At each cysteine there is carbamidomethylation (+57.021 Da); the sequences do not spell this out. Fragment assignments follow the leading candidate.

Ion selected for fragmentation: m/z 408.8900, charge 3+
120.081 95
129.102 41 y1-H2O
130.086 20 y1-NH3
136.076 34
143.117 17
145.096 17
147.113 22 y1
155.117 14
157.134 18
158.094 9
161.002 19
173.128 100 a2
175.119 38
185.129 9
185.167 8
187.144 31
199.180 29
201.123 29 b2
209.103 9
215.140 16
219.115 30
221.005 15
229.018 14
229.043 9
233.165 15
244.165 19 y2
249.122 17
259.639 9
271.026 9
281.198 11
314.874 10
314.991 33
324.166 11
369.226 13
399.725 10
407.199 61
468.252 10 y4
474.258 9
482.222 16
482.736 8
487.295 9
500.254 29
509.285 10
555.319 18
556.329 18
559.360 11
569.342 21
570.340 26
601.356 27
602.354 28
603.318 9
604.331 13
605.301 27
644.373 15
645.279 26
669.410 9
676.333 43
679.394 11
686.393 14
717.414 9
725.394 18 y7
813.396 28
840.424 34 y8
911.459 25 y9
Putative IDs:
1. TVIADGSLSHPK [99%]
Monoisotopic mass: 1223.6510 Da
Error: -2.3 ppm
Share of listed intensity explained: 23%
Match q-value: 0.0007
Neutral mass: 1223.648 Da
Stretches of unproven order: T1-V2, G6-L8, S9-H10

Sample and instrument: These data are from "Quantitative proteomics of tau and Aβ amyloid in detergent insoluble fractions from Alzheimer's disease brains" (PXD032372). The sample comes from Homo sapiens. The sample: material: frontal cortex; clinical group: Alzheimer's disease. enzyme=trypsin. The instrument in this experiment was Orbitrap Eclipse; ions were fragmented by HCD.